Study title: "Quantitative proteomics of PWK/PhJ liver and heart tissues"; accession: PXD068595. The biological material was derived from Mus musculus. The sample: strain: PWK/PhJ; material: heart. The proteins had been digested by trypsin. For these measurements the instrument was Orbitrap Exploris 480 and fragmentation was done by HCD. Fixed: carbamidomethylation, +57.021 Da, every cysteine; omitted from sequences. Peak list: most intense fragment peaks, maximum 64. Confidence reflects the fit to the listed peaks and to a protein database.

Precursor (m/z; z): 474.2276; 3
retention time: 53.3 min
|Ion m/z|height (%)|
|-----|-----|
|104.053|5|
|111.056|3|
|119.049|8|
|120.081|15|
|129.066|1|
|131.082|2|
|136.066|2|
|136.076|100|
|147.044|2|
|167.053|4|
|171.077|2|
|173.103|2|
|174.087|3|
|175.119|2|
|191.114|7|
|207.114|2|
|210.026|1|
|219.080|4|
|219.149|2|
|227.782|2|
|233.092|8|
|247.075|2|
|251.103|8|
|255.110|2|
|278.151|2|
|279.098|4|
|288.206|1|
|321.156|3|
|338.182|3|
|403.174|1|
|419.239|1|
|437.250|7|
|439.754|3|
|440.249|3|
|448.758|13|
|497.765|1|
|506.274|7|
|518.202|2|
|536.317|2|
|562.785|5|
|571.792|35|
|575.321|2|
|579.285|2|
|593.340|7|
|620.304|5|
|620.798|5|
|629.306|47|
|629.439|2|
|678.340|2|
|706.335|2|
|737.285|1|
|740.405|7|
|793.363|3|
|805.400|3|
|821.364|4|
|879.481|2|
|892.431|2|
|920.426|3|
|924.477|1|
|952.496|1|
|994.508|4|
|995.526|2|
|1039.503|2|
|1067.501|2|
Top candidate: YDM[+15.9949]DRFGVVFR
Reliability: 85%
Modifications: oxidation on M3 | Monoisotopic mass: 1419.6605 Da | Explained intensity: 58% | Cleavages seen: 3 of 10 | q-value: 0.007 | Source protein: NADH dehydrogenase [ubiquinone] iron-sulfur protein 7, mitochondrial (Ndufs7, Q9DC70) | Observed mass: 1419.661 Da | Residues whose order the peaks leave open: M3-F10
Peak labels:
104.053 → immonium M
120.081 → immonium F
136.076 → immonium Y
175.119 → y1
251.103 → a2
279.098 → b2
562.785 → y9-H2O^2
571.792 → y9^2
620.304 → y10-H2O^2
620.798 → y10-NH3^2
629.306 → y10^2